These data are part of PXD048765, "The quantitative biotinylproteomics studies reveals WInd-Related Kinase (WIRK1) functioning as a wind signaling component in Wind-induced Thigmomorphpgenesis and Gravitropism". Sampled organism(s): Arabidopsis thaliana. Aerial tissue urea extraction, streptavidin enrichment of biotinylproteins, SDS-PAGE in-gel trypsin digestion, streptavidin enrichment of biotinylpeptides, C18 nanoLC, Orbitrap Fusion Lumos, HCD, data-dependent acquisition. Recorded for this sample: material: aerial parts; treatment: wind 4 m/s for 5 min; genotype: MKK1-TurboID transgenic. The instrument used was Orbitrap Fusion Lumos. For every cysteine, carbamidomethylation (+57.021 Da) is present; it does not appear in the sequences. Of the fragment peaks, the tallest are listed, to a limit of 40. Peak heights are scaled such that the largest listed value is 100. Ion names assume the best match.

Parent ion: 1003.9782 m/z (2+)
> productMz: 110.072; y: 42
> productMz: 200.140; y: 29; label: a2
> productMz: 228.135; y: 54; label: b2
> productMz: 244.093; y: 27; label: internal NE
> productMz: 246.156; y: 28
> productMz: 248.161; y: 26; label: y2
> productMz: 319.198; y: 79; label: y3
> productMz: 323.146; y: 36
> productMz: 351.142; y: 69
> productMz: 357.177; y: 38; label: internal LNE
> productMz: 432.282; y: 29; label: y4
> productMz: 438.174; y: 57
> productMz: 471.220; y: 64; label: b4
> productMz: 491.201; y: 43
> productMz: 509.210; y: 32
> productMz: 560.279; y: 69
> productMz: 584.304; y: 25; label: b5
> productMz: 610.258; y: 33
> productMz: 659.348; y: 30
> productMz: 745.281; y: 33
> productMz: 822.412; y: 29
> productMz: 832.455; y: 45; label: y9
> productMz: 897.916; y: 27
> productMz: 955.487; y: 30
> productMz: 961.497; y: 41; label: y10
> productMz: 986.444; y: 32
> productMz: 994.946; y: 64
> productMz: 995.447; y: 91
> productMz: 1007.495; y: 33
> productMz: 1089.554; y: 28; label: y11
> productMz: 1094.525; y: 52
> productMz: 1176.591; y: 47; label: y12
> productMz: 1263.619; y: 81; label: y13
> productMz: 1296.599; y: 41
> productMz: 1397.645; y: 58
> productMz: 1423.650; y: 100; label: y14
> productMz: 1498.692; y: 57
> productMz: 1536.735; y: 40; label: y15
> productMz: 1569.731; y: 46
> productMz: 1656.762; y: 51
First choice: NLNELCSSQESGNAAIATK
Confidence in the match: 0.99
Not ruled out: none
PTMs: only the fixed ones; Elemental formula: C80H135N25O33S; Theoretical neutral mass: 2005.9375 Da; Backbone bonds with an ion: 11 of 18; Precursor neutral mass: 2005.942 Da; Order taken from the database: N1-L2, N3-E4, S11-A15, T18-K19